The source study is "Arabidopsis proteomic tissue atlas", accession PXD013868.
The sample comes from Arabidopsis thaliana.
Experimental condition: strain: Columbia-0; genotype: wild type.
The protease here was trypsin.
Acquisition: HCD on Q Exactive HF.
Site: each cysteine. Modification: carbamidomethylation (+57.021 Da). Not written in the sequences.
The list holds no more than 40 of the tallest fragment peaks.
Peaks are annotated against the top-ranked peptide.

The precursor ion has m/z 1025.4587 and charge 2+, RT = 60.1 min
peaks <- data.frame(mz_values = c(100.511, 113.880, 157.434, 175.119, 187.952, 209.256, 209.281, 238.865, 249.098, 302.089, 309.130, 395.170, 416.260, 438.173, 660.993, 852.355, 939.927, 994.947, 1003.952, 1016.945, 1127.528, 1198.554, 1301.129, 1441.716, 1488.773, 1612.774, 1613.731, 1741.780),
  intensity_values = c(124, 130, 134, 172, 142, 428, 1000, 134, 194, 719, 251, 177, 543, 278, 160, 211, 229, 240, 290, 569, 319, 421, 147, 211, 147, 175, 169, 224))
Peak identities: 175.119 (y1 +R); 416.260 (y3 +LQ); 1127.528 (y10); 1198.554 (y11 +A); 1612.774 (y15); 1741.780 (y16 +E); 939.927 (y17^2 +H); 309.130 (b2 +[+43.0058]-QH); 438.173 (b3 +E); 852.355 (b7); 1016.945 (parent-17^2)
Top hit: [+43.0058]-QHEGDLEASASSTYDLQR
Estimated confidence: low, 40%